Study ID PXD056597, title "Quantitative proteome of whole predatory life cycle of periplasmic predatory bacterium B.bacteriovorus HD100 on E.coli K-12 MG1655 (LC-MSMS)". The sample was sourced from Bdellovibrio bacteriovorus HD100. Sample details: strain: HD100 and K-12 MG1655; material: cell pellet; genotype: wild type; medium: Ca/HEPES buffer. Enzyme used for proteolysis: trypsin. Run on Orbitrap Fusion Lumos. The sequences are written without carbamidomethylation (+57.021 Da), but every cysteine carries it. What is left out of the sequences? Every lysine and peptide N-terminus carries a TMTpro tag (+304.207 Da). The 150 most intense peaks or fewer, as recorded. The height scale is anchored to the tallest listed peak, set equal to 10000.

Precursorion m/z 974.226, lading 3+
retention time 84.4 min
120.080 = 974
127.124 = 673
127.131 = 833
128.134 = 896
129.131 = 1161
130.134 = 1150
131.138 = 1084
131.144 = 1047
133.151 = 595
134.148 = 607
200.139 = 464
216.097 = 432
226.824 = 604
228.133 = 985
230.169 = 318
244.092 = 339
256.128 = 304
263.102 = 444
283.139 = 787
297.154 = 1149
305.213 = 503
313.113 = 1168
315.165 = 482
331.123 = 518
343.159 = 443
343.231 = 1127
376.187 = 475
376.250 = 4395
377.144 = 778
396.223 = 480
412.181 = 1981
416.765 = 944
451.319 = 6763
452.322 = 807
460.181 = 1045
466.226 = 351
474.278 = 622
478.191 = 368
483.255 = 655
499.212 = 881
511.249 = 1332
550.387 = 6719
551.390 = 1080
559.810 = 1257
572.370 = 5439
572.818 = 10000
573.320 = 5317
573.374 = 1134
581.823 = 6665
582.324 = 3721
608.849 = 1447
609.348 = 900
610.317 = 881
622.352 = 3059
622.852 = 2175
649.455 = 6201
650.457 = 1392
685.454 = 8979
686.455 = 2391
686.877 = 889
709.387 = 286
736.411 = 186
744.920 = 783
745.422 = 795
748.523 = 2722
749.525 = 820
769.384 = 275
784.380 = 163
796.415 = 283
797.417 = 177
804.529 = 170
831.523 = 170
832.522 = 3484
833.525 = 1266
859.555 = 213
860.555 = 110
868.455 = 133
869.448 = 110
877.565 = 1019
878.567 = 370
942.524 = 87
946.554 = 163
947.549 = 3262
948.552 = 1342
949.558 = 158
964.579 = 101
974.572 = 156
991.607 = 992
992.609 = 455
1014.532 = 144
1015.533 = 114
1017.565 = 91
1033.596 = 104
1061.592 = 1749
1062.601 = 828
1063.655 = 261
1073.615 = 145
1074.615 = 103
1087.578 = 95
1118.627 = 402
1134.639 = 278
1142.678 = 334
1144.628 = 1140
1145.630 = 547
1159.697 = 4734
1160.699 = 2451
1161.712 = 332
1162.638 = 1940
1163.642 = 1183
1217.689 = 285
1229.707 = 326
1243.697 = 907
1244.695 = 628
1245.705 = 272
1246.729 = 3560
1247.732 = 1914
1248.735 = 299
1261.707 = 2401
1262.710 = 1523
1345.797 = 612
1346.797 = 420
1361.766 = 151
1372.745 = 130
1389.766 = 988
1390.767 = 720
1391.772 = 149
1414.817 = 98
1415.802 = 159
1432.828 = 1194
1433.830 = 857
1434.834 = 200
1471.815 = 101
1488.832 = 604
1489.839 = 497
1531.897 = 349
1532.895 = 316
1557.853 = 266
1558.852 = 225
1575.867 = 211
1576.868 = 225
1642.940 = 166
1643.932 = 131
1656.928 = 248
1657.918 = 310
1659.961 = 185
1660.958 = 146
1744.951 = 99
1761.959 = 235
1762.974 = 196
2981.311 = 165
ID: APVIFDNTVQVSVSPANEVVVK (99%)
Modified residues: only the fixed ones
Molecular formula: C120[13C]14H220N28[15N]4O39
Calculated monoisotopic mass: 2919.6567 Da
Cleavages seen: 19 of 21
Protein: Large ribosomal subunit protein uL6 (rplF, Q6MJ27)
Annotation: b4 685.45 | y1 451.32 | y2 550.39 | y3 649.46 | b3 572.37 | y8 1159.70 | b1 376.25 | y9 1246.73 | b5 832.52 | b6 947.55 | y4 748.52 | y8 isotope 1160.70 | b9 1261.71 | b4 isotope 686.46 | int. PANE 412.18 | b8 1162.64 | y9 isotope 1247.73 | b7 1061.59 | b9 isotope 1262.71 | y3 isotope 650.46 | b6 isotope 948.55 | int. PANEV 511.25 | b5 isotope 833.53 | y11 1432.83 | b8 isotope 1163.64 | int. DNT-H2O 313.11 | reporter 129.13 | reporter 130.13 | int. NTV-H2O 297.15 | b8-H2O 1144.63 | b3 isotope 573.37 | reporter 131.14 | y2 isotope 551.39 | reporter 131.14 | y5 877.57 | y6 991.61 | b10 1389.77 | int. VQ 228.13 | immonium F 120.08 | b9-H2O 1243.70 | reporter 128.13 | int. PANEVV 610.32 | y11 isotope 1433.83 | reporter 127.13 | b7 isotope 1062.60 | y4 isotope 749.53 | y1 isotope 452.32 | int. PAN 283.14 | int. FDN 377.14 | b10 isotope 1390.77 | reporter 127.12 | b9-H2O isotope 1244.70 | y10 1345.80 | reporter 134.15 | b11 1488.83 | reporter 133.15 | b8-H2O isotope 1145.63 | int. DNT 331.12 | cleaved tag 305.21 | b11 isotope 1489.84 | int. NTV 315.17 | int. IFD 376.19 | int. VQ-CO 200.14 | y6 isotope 992.61 | int. FD 263.10 | int. NEV 343.16 | int. NT 216.10 | y10 isotope 1346.80 | y5 isotope 878.57 | int. FDNT 478.19 | y12 1531.90 | int. NE 244.09 | y8-NH3 1142.68 | y8 2nd isotope 1161.71 | y9-NH3 1229.71 | y12 isotope 1532.90 | b13-NH3 1657.92 | int. SPA 256.13 | y9 2nd isotope 1248.74 | a8 1134.64 | b9-H2O 2nd isotope 1245.71 | b12-H2O 1557.85 | b13-H2O 1656.93 | b14 1761.96 | b12 isotope 1576.87 | b12-H2O isotope 1558.85 | y5-H2O 859.56 | b12 1575.87 | y11 2nd isotope 1434.83 | b14 isotope 1762.97 | y13 1659.96 | a5 804.53 | y13-NH3 1642.94 | y11-NH3 1415.80 | b6 2nd isotope 949.56 | a10 1361.77 | b10 2nd isotope 1391.77 | y13 isotope 1660.96 | y13-NH3 isotope 1643.93 | b10-NH3 1372.75 | y5-H2O isotope 860.56 | a7 1033.60 | b11-NH3 1471.82 | b14-NH3 1744.95 | y11-H2O 1414.82